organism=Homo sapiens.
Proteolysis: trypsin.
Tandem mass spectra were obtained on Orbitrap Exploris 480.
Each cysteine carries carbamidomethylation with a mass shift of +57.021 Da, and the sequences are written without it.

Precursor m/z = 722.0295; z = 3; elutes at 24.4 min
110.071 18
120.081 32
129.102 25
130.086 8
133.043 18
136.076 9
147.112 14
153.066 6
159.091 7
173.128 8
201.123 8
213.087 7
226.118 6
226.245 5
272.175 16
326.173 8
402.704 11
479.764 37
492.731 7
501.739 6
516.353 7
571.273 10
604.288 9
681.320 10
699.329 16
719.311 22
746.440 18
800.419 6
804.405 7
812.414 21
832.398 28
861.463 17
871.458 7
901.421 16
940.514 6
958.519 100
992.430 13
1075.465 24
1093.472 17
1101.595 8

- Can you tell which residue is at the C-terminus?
  K = lysine.

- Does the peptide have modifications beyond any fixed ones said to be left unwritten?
  No modification to report.

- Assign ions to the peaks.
  110.071 [immonium H], 120.081 [immonium F], 129.102 [y1-H2O], 130.086 [y1-NH3], 133.043 [immonium C(cam)], 147.112 [y1], 213.087 [internal-PD], 326.173 [internal-LPD], 479.764 [y8++], 516.353 [y4], 571.273 [internal-PDTEK], 604.288 [b5], 699.329 [internal-PDTEKQ], 719.311 [b6], 746.440 [y6], 804.405 [a7], 832.398 [b7], 861.463 [y7], 940.514 [y8-H2O], 958.519 [y8], 992.430 [b8], 1075.465 [b9-H2O], 1093.472 [b9]

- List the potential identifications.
  FTFHADICTLPDTEKQIK [confident]

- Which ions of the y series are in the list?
  y1, y4, y6, y7 and y8.

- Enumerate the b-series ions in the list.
  b5, b6, b7, b8 and b9.